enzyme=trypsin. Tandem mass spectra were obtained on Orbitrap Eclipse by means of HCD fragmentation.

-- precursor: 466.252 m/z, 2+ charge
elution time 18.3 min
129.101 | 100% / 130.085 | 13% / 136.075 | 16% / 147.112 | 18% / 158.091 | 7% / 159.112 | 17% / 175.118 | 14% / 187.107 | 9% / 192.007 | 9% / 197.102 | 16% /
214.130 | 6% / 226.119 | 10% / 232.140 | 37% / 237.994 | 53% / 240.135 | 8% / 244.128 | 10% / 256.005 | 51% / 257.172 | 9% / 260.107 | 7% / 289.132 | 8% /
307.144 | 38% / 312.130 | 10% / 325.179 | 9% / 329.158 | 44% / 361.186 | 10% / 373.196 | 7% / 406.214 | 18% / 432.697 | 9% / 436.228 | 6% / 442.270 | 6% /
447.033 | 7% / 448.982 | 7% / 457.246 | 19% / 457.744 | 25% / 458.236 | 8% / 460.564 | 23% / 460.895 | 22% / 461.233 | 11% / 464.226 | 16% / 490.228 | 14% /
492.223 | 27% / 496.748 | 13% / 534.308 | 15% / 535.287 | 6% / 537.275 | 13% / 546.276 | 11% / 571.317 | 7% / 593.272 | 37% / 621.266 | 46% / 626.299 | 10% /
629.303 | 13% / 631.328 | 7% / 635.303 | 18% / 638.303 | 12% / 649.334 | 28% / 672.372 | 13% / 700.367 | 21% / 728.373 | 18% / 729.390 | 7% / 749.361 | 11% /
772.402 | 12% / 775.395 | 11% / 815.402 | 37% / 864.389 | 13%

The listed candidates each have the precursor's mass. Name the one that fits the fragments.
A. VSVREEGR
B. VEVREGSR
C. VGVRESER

A (VSVREEGR).

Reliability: 0.99
Annotated peaks: {"y7-NH3": 815.40, "y2": 232.14, "precursor-NH3 2+": 457.74, "b6": 700.37, "precursor-H2O 2+": 457.25, "y6-NH3": 728.37, "a2": 159.11, "y4": 490.23, "y1": 175.12, "y5-NH3": 629.30, "y3": 361.19, "b2": 187.11, "y6 2+": 373.20, "y1-NH3": 158.09, "b5": 571.32, "y2-H2O": 214.13, "b4": 442.27}